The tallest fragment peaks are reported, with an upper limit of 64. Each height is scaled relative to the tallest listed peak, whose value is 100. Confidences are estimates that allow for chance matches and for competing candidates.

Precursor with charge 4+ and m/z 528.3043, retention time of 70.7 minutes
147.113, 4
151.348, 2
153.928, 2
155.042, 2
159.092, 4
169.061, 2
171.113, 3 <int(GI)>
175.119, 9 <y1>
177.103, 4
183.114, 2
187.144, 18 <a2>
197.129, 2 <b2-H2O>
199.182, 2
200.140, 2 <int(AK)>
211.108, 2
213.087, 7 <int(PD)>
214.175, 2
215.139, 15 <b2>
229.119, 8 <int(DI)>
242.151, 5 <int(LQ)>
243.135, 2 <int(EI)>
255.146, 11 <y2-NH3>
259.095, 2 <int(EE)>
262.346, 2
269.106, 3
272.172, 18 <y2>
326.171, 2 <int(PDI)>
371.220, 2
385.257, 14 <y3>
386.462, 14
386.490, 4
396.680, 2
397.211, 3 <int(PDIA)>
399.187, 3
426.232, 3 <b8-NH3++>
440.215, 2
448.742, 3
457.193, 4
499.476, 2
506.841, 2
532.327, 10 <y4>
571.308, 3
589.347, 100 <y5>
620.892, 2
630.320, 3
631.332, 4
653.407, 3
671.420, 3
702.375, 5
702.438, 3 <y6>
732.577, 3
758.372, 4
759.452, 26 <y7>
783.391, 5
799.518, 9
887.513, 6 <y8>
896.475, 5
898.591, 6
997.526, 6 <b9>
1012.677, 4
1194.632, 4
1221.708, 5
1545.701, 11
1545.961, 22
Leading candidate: ITPDIAKEEILQGIGFIPR
Conf.: very strong
Modifications: none | Formula: C97H160N24O28 | Intensity explained: 62% | Bond coverage: 10 of 18 | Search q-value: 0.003 | Cleavage: one end was not made by the enzyme | Residues the ladder does not order: I1-T2, P3-E9

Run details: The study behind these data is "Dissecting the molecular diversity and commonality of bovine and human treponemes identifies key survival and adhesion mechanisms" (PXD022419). Sample details: organism: Treponema phagedenis; material: cell pellet. Proteins were proteolysed with trypsin. The experiment used Q Exactive as its mass spectrometer.